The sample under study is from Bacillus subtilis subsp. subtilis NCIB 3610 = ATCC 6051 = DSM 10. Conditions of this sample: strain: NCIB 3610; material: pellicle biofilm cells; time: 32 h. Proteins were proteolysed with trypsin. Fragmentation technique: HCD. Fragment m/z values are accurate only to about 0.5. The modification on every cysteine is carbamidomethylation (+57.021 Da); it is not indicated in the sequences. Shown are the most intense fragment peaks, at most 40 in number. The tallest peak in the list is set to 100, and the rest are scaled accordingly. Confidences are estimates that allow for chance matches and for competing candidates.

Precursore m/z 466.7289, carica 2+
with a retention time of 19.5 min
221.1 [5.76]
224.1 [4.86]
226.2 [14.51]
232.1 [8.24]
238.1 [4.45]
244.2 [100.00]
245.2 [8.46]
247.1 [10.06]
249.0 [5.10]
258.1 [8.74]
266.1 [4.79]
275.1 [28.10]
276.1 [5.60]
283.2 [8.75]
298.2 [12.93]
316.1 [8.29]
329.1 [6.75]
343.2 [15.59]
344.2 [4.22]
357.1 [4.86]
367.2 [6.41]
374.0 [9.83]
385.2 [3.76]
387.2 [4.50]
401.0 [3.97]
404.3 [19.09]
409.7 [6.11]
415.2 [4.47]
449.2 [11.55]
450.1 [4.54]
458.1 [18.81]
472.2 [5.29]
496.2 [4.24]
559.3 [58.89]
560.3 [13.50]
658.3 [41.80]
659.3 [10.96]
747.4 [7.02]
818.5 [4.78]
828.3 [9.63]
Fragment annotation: [(244.2, "y(2) +PK"), (343.2, "y(3) +V"), (472.2, "y(4) +E"), (559.3, "y(5) +S"), (658.3, "y(6) +V"), (818.5, "y(7) +C"), (409.7, "y(7)²⁺"), (275.1, "b(2) +NC"), (374.0, "b(3) +V"), (226.2, "y(2)-H2O"), (258.1, "b(2)-NH3"), (357.1, "b(3)-NH3"), (247.1, "a(2)"), (560.3, "y(5) M+1"), (659.3, "y(6) M+1")]
Putative IDs: {"NCVSEVPK": 0.99}
Modifications: only the fixed ones | Monoisotopic mass: 931.4433 Da | Intensity explained: 64% | Bond coverage: 6 of 7 | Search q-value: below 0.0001 | Protein match: Polyketide synthase PksR (pksR, O31784) | Taxon: Bacillus subtilis | Measured neutral mass: 931.443 Da | Order taken from the database: P7-K8